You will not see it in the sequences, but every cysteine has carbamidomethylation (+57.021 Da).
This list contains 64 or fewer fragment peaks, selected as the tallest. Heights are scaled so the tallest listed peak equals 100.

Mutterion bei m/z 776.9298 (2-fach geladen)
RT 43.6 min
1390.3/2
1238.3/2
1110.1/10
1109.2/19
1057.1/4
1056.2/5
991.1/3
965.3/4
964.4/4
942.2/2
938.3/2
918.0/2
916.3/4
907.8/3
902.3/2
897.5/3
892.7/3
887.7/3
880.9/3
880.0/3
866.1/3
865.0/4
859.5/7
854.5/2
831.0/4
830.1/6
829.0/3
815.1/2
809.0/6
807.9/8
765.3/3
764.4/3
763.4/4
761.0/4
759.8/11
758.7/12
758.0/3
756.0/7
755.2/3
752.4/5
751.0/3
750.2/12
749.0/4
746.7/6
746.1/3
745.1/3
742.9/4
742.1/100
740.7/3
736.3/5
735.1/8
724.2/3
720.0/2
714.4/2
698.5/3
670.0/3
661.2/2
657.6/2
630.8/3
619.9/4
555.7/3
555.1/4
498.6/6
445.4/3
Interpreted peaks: {"498.6": "y_4", "807.9": "y_7 +PVL", "445.4": "b_3 +WEE", "746.7": "b_6 +PFG"}
What it could be:
1) WEEPFGPVLPIIR (outside chance, 30%)
2) anything else (favoured, 70%)
Neutral mass: 1551.845 Da

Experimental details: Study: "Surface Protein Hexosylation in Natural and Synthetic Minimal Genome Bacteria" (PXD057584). Species listed for the study: Mycoplasmoides genitalium G37 and Mycoplasma mycoides subsp. capri str. GM12. The sample: strain: JCVI-Syn3A; material: membrane-enriched cell fraction; genotype: synthetic minimal genome; medium: SP4 medium with 3 mg/mL maltose; time: stationary phase; extract: trypsin/Lys-C digest, C18 cleanup. Enzyme used for proteolysis: trypsin. MS instrument: LTQ Orbitrap Velos Pro. MS2 resolution: low (0.5 m/z tolerance).